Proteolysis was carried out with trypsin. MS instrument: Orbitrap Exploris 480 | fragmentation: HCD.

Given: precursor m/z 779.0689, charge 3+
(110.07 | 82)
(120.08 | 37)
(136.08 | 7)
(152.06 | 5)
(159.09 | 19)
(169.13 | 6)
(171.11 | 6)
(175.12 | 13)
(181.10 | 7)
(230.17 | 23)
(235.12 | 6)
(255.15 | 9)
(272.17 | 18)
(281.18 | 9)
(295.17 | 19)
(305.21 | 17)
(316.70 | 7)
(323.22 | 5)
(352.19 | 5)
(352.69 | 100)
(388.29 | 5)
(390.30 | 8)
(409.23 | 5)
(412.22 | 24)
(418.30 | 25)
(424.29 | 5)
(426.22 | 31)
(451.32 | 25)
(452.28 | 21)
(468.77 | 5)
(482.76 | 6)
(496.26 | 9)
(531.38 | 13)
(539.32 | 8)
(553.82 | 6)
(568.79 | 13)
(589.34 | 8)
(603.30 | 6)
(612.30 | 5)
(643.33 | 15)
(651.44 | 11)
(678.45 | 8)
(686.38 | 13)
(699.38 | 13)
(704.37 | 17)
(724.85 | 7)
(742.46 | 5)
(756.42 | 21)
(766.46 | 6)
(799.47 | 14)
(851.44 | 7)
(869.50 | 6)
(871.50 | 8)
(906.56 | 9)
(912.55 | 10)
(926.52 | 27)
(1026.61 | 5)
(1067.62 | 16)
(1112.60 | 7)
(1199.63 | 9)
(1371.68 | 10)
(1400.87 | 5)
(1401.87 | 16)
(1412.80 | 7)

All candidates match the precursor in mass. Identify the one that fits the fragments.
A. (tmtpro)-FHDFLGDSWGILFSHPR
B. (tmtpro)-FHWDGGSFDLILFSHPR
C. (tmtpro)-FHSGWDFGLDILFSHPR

A: (tmtpro)-FHDFLGDSWGILFSHPR.

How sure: 0.99
Assigned peaks:
352.69: b3++
110.07: H immonium
120.08: F immonium
426.22: b4++
926.52: y8
452.28: b1
756.42: y6
159.09: W immonium
295.17: b2++
272.17: y2
704.37: b3
305.21: intact tag
643.33: y5
568.79: b7++
175.12: y1
1371.68: y12
255.15: y2-NH3
496.26: y4
1199.63: y10
589.34: b2
1112.60: y9
851.44: b4
724.85: b10-H2O++
482.76: b5++
603.30: b8-H2O++
235.12: HP internal
869.50: y7
171.11: LG internal
409.23: y3
424.29: a1
612.30: b8++
Likely co-fragmented peptide: (tmtpro)-YAFLLHGYQPAHPTFPVEVLINAGR (4+), giving b2 539.32, b3 686.38, y7 742.46, b4 799.47, y8 871.50, b5 912.55, y10 1067.62, y13 1412.80